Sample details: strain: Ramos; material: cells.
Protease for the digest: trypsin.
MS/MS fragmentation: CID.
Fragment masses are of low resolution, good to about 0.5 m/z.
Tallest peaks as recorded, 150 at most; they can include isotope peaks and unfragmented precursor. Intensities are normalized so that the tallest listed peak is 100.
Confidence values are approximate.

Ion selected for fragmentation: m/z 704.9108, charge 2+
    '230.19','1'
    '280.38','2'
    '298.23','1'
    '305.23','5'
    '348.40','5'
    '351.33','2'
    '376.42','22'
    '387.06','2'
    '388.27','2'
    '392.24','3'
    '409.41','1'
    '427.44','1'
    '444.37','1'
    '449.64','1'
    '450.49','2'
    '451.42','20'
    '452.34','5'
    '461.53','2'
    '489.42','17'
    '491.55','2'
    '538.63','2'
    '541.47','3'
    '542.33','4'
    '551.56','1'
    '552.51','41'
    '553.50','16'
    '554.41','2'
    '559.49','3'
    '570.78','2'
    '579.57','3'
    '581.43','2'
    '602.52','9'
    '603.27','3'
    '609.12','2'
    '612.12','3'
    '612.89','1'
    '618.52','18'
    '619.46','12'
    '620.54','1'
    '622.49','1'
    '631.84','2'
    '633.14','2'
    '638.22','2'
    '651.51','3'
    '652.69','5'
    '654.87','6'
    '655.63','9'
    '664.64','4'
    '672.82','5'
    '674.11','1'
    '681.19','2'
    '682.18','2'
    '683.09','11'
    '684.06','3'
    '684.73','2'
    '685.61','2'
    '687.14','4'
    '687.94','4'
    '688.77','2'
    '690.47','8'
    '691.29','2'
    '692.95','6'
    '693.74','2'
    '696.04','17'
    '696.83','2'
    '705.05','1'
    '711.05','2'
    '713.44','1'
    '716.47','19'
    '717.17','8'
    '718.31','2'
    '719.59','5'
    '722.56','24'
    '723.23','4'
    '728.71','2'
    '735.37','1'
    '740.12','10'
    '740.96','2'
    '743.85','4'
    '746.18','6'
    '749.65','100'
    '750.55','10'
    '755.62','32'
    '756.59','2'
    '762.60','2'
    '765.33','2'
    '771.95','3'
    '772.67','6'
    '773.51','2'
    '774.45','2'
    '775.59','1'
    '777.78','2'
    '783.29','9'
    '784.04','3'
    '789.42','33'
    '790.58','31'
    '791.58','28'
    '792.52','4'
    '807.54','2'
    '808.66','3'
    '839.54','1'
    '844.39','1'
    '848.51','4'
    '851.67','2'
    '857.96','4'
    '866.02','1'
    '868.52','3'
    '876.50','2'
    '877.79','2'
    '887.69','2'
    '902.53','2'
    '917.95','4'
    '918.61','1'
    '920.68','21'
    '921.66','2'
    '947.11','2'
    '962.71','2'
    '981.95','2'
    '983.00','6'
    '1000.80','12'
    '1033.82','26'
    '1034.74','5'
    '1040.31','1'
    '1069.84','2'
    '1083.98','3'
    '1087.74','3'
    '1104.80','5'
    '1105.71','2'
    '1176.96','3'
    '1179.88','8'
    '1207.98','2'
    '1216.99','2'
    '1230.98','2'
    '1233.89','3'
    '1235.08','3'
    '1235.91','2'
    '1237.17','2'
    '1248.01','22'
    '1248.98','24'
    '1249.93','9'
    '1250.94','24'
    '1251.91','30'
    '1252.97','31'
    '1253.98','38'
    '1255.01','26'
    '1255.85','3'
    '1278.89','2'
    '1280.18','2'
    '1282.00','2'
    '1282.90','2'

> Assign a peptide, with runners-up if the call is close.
{"[+304.2071]-AIETAPLSFR": "high"}

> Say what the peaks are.
a1: 348.40
b1: 376.42
b2: 489.42
y5-NH3: 602.52
b3: 618.52
y5: 619.46
y5 M+1: 620.54
y6: 690.47
y6 M+1: 691.29
prec-H2O++: 696.04
b4: 719.59
b5-H2O: 772.67
y7: 791.58
y7 M+1: 792.52
y8-H2O: 902.53
y8: 920.68
y8 M+1: 921.66
b7: 1000.80
y9: 1033.82
y9 M+1: 1034.74
b8-H2O: 1069.84
b8: 1087.74

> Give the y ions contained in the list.
y5, y6, y7, y8 and y9.

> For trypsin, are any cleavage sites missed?
None were missed.

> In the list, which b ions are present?
b1, b2, b3, b4, b7 and b8.